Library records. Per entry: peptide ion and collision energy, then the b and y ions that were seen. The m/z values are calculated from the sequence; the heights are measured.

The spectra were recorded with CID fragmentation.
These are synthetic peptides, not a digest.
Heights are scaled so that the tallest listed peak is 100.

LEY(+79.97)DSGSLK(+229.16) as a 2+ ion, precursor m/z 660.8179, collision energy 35
243.13	10	b2
376.28	100	y1
418.24	1	y6++
486.16	29	b3
489.36	55	y2
539.75	11	y7++
576.39	35	y3
601.19	34	b4
604.28	6	y8++
633.41	63	y4
688.22	13	b5
720.45	46	y5
745.24	8	b6
832.28	13	b7
835.47	32	y6
945.36	18	b8
1078.50	30	y7

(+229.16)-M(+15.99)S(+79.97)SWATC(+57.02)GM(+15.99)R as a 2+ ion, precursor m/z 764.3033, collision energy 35
322.15	2	y2
356.15	2	y6++
377.21	18	b1
379.18	9	y3
449.19	1	y7++
492.70	2	y8++
539.21	18	y4
544.20	21	b2
576.20	14	y9++
631.24	4	b3
640.25	41	y5
711.29	47	y6
817.32	22	b4
888.35	31	b5
897.37	19	y7
984.40	100	y8
989.40	5	b6
1149.43	2	b7
1151.40	11	y9
1206.45	3	b8
1353.49	9	b9

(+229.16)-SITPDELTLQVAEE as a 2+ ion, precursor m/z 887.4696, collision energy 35
277.10	3	y2
317.20	3	b1
348.14	9	y3
430.29	22	b2
447.21	22	y4
531.33	41	b3
575.27	47	y5
628.39	3	b4
688.35	16	y6
743.41	9	b5
789.40	16	y7
872.46	19	b6
902.48	3	y8
985.54	44	b7
1086.59	37	b8
1199.67	100	b9
1243.61	19	y11
1327.73	44	b10
1344.65	12	y12
1426.80	22	b11
1497.84	16	b12

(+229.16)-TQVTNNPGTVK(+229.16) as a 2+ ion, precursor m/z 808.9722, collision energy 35
331.22	10	b1
365.74	1	y5++
376.28	42	y1
459.28	30	b2
475.34	14	y2
530.30	18	y8++
558.34	25	b3
576.39	9	y3
579.84	2	y9++
633.41	7	y4
643.87	4	y10++
659.39	14	b4
730.47	100	y5
773.44	32	b5
844.51	23	y6
887.48	65	b6
958.55	18	y7
984.53	3	b7
1041.55	5	b8
1059.60	35	y8
1142.60	11	b9
1158.67	14	y9
1241.67	17	b10
1286.73	10	y10

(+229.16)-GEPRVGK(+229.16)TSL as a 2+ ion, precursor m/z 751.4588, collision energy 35
287.19	3	b1
416.23	23	b2
417.27	3	y6++
543.85	100	y8++
591.87	5	b7++
642.40	5	b8++
669.39	5	b4
677.44	7	y4
685.91	16	b9++
734.46	13	y5
833.53	8	y6
1086.68	33	y8

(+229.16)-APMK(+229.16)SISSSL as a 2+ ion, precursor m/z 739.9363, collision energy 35
301.21	34	b1
487.30	22	b5++
529.30	29	b3
543.84	45	b6++
587.36	40	b7++
589.84	17	y9++
630.87	48	b8++
674.39	65	b9++
886.56	4	b4
950.57	7	y7
973.59	2	b5
1081.61	2	y8
1086.67	3	b6
1173.71	1	b7
1178.67	100	y9

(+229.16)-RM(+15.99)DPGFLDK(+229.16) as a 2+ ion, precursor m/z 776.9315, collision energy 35
376.28	14	y1
386.27	1	b1
584.30	14	y8++
589.30	4	b8++
604.39	2	y3
648.33	33	b3
745.39	100	b4
905.53	44	y6
1177.59	12	b8

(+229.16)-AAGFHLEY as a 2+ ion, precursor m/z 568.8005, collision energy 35
182.08	1	y1
311.12	1	y2
357.20	68	b5++
413.74	32	b6++
424.21	3	y3
429.27	2	b3
478.26	100	b7++
561.27	6	y4
576.33	14	b4
713.39	17	b5
826.48	8	b6

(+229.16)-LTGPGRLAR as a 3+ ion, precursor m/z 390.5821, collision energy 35
175.12	36	y1
180.12	2	y3++
246.16	13	y2
258.17	4	y4++
286.68	2	y5++
335.21	11	y6++
343.25	20	b1
359.24	46	y3
363.72	15	y7++
406.25	33	b6++
414.25	29	y8++
444.30	22	b2
462.80	14	b7++
498.31	74	b8++
501.32	100	b3
515.34	3	y4
655.40	8	b5
811.50	3	b6

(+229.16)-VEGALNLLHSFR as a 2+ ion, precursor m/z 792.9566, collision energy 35
322.19	5	y2
329.24	38	b1
409.22	14	y3
443.75	2	y7++
458.28	63	b2
500.29	3	y8++
515.30	22	b3
535.81	3	y9++
546.28	37	y4
564.32	5	y10++
586.34	39	b4
588.85	14	b9++
628.84	5	y11++
632.37	28	b10++
659.36	30	y5
699.42	30	b5
705.90	20	b11++
772.45	27	y6
813.47	52	b6
886.49	32	y7
926.55	64	b7
999.57	34	y8
1039.63	90	b8
1070.61	17	y9
1127.63	100	y10
1176.69	22	b9
1256.67	88	y11
1263.73	7	b10
1410.79	20	b11

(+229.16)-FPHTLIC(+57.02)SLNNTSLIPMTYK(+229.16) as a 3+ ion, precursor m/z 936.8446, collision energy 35
376.28	3	y1
377.24	2	b1
434.74	3	y5++
539.34	2	y2
593.32	1	b8++
611.35	1	b3
640.39	5	y3
641.87	2	y9++
706.88	6	b10++
712.40	1	b4
755.91	2	y11++
763.90	9	b11++
771.43	2	y4
814.43	13	b12++
825.48	3	b5
857.94	10	b13++
868.48	100	y5
914.48	33	b14++
938.57	1	b6
971.03	78	b15++
981.56	13	y6
1019.55	1	b16++
1085.07	1	b17++
1094.65	3	y7
1099.59	1	y17++
1135.60	2	b18++
1181.68	5	y8
1217.13	2	b19++
1282.73	2	y9
1298.71	1	b9
1412.76	1	b10
1510.81	1	y11

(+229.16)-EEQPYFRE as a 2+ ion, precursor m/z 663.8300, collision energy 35
304.16	3	y2
359.21	46	b1
451.23	6	y3
488.26	66	b2
590.30	69	b7++
614.29	89	y4
616.31	100	b3
711.35	49	y5
713.37	9	b4
839.40	43	y6
876.43	57	b5
968.45	43	y7
1023.50	29	b6

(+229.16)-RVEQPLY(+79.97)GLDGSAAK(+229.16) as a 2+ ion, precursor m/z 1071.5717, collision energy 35
376.28	43	y1
386.27	7	b1
445.76	3	y7++
447.31	10	y2
474.27	3	y8++
485.34	5	b2
518.35	6	y3
595.79	2	y9++
598.31	2	b7++
605.38	6	y4
614.38	30	b3
626.82	4	b8++
652.33	2	y10++
662.40	100	y5
683.36	2	b9++
700.85	6	y11++
740.87	3	b10++
742.44	42	b4
764.88	2	y12++
769.38	3	b11++
777.43	9	y6
812.90	4	b12++
829.41	2	y13++
839.49	4	b5
848.42	4	b13++
878.94	6	y14++
883.94	10	b14++
890.51	8	y7
947.54	20	y8
952.58	17	b6
1190.57	7	y9
1195.61	10	b7
1252.63	5	b8
1303.65	5	y10
1365.71	8	b9
1400.70	54	y11
1480.74	100	b10
1528.76	3	y12
1537.76	3	b11
1624.79	1	b12
1695.83	4	b13
1756.87	8	y14
1766.87	12	b14